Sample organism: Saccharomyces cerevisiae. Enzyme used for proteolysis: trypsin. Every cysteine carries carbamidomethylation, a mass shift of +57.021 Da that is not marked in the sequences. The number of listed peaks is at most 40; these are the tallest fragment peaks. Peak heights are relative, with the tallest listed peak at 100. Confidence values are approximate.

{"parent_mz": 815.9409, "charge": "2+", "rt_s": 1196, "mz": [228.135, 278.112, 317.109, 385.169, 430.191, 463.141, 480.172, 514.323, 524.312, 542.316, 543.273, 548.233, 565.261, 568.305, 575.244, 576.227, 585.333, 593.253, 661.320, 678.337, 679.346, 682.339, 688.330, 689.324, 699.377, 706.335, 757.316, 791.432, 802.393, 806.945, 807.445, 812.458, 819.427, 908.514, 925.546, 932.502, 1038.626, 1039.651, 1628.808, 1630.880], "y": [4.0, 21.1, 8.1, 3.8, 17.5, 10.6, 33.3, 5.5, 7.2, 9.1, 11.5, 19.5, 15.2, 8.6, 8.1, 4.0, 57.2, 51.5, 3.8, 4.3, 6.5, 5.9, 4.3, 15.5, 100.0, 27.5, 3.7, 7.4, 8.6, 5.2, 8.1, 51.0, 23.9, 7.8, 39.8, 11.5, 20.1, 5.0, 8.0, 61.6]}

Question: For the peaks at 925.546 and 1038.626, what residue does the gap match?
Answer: The step is 113.080; leucine or isoleucine (L/I) has residue mass 113.084 and matches it.

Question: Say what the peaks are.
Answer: 585.333 [y5], 699.377 [y6 +N], 812.458 [y7 +I], 925.546 [y8 +L], 1038.626 [y9 +L], 278.112 [b2 +YN], 480.172 [b4 +SD], 593.253 [b5 +I], 706.335 [b6 +L], 819.427 [b7 +L], 932.502 [b8 +I], 568.305 [y5-17], 682.339 [y6-17], 908.514 [y8-17], 463.141 [b4-17], 575.244 [b5-18], 576.227 [b5-17], 688.330 [b6-18], 802.393 [b7-17], 565.261 [a5], 806.945 [precursor-18^2], 1630.880 [precursor], 228.135 [internal-IN], 317.109 [internal-NSD], 430.191 [internal-NSDI], 807.445 [precursor-18^2 iso1]

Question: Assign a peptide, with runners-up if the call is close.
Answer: YNSDILLINPNLNK 99%

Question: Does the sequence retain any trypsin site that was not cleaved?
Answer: None.